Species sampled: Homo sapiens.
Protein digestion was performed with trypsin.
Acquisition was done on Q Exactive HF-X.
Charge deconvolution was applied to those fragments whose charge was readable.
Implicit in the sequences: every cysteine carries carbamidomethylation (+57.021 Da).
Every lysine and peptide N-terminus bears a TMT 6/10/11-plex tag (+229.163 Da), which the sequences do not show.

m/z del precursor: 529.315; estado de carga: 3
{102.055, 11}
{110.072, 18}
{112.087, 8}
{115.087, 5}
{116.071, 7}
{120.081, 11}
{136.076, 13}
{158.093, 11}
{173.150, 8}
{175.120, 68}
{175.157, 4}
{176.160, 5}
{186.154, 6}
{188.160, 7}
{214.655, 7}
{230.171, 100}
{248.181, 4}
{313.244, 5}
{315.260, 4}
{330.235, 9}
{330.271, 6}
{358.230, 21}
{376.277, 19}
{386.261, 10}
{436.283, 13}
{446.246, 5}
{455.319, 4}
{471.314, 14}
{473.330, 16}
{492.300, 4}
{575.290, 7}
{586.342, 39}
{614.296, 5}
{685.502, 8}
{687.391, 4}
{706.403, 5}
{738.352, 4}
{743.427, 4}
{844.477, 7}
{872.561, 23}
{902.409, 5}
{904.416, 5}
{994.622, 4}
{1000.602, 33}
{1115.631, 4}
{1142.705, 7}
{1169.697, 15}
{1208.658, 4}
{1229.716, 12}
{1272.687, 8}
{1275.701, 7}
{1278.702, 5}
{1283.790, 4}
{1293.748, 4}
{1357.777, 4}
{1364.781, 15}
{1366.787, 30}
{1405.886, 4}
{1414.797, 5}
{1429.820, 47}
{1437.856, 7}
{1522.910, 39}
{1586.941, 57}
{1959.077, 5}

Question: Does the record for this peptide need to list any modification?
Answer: No reportable modification.

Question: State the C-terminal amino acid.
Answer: Residue: arginine (R).

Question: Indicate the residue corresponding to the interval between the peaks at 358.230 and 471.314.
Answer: Peak-to-peak difference 113.084; matches leucine or isoleucine (L/I), residue mass 113.084.

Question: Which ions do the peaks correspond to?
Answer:
175.120 → y1
436.283 → y5^2
1000.602 → y6
1115.631 → y7
358.230 → b1
471.314 → b2
586.342 → b3
1169.697 → b6
158.093 → y1-17
330.235 → a1
102.055 → Imm-E
112.087 → Imm-R-17
230.171 → tag ion

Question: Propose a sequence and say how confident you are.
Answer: QLDEPKLER (secure, 99%)

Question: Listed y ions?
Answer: y1, y5, y6 and y7.

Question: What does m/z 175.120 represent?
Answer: m/z 175.120 is due to y1, that is, the last residue (R), charge 1+.